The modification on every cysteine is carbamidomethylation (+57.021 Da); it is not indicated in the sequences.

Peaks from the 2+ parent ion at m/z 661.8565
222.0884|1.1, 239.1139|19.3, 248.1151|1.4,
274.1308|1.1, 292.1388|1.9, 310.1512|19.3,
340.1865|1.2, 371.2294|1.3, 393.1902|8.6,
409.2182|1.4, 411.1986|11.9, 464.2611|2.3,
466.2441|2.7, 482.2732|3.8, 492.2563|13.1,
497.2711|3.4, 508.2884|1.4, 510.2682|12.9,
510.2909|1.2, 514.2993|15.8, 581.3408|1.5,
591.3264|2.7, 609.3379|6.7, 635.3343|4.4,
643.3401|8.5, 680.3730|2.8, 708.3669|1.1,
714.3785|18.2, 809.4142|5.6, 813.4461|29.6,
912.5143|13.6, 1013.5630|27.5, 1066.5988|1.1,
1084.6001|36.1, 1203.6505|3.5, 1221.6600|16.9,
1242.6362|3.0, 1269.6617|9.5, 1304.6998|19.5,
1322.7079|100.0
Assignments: 239.1139 -> b2, 292.1388 -> b3-H2O, 310.1512 -> b3, 340.1865 -> int. EPL, 371.2294 -> int. ATVV, 393.1902 -> b4-H2O, 409.2182 -> int. HATV, 411.1986 -> b4, 482.2732 -> a5, 492.2563 -> b5-H2O, 497.2711 -> y4-NH3, 510.2682 -> b5, 514.2993 -> y4, 581.3408 -> a6, 591.3264 -> b6-H2O, 609.3379 -> b6, 643.3401 -> y5, 680.3730 -> b7, 714.3785 -> y6, 809.4142 -> b8, 813.4461 -> y7, 912.5143 -> y8, 1013.5630 -> y9, 1066.5988 -> y10-H2O, 1084.6001 -> y10, 1203.6505 -> y11-H2O, 1221.6600 -> y11, 1322.7079 -> p
Interpretation: THATVVAEPLER [0.99]
Modified residues: none
Elemental formula: C57H95N17O19
Theoretical neutral mass: 1321.6990 Da
Matched intensity: 89%
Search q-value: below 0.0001
Source protein: DNA-directed RNA polymerase subunit alpha (rpoA, Q57CT2)
Protein positions: 24-35
Precursor neutral mass: 1321.698 Da
Residues the ladder does not order: P9-R12

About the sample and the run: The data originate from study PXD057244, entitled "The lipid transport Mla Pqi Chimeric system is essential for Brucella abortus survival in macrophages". Sample: Brucella abortus. Recorded for this sample: material: cell lysate; extract: Strep-tag affinity pull-down of MpcA (MagStrep XT beads). The protein sample was treated with trypsin for digestion. Instrument used: timsTOF Pro.